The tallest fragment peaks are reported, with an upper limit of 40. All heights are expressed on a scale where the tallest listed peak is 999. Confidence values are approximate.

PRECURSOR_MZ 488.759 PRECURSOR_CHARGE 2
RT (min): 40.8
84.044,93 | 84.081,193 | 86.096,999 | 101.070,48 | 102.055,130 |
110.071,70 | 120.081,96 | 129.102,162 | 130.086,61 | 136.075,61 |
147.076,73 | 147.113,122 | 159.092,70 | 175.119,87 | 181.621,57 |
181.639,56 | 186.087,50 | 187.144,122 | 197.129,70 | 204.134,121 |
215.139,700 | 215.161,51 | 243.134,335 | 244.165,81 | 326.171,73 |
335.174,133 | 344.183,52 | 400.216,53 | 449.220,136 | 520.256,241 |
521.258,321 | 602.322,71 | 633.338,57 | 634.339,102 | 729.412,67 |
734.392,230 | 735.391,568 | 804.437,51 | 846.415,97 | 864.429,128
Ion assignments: 147.113 y1 +K, 204.134 y2 +G, 335.174 y3 +M, 449.220 y4 +N, 520.256 y5 +A, 633.338 y6 +I, 734.392 y7 +T, 243.134 b2 +LE, 344.183 b3 +T, 129.102 y1-H2O, 130.086 y1-NH3, 846.415 y8-NH3, 326.171 b3-H2O, 215.139 a2, 186.087 internal AN, 400.216 internal TIAN, 84.044 immonium E-H2O, 84.081 immonium K-NH3, 86.096 immonium L/I, 102.055 immonium E
Candidate: LETIANMGK
Estimated confidence: almost certain
Lower-ranked matches: none
Modified residues: none
Backbone bonds with an ion: 7 of 8
Neutral mass: 975.503 Da
Peptide ends: one end was not made by the enzyme
Residues the ladder does not order: L1-E2

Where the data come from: Material from Arabidopsis thaliana was analysed. Conditions of this sample: genotype: DCS1 overexpression (YFP tag); treatment: immunoprecipitation bait DCS1 (YFP tag). The peptides result from digestion with trypsin. For these measurements the instrument was Orbitrap Fusion and fragmentation was done by HCD.